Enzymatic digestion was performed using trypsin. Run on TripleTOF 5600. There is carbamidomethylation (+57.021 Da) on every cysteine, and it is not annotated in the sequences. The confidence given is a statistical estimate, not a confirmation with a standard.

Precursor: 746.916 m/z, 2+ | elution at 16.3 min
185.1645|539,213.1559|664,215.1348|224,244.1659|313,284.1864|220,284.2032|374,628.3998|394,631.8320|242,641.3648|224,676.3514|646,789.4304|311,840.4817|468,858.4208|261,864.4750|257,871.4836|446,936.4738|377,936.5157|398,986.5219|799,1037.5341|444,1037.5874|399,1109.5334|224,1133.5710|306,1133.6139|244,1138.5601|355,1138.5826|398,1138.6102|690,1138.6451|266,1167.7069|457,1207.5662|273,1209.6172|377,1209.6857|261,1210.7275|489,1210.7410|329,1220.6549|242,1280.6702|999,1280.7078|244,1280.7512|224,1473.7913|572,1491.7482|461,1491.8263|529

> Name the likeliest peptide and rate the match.
1. LVAATTFLDEATIK (confidence 99%)

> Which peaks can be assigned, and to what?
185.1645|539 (a2),213.1559|664 (b2),215.1348|224 (?),244.1659|313 (?),284.1864|220 (?),284.2032|374 (?),628.3998|394 (?),631.8320|242 (y12-H2O 2+),641.3648|224 (?),676.3514|646 (y6),789.4304|311 (y7),840.4817|468 (?),858.4208|261 (?),864.4750|257 (?),871.4836|446 (?),936.4738|377 (?),936.5157|398 (y8),986.5219|799 (?),1037.5341|444 (y9),1037.5874|399 (?),1109.5334|224 (?),1133.5710|306 (?),1133.6139|244 (?),1138.5601|355 (?),1138.5826|398 (?),1138.6102|690 (y10),1138.6451|266 (?),1167.7069|457 (?),1207.5662|273 (?),1209.6172|377 (y11),1209.6857|261 (?),1210.7275|489 (?),1210.7410|329 (?),1220.6549|242 (?),1280.6702|999 (y12),1280.7078|244 (?),1280.7512|224 (?),1473.7913|572 (?),1491.7482|461 (?),1491.8263|529 (?)

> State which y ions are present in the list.
y6, y7, y8, y9, y10, y11 and y12.

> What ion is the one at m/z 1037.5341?
That's y9 at m/z 1037.5341, in other words the last 9 residues (TFLDEATIK), charge 1+.

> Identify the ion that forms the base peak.
m/z 1280.6702 is assigned as y12, that is, the last 12 residues (AATTFLDEATIK), charge 1+.

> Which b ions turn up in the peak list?
b2.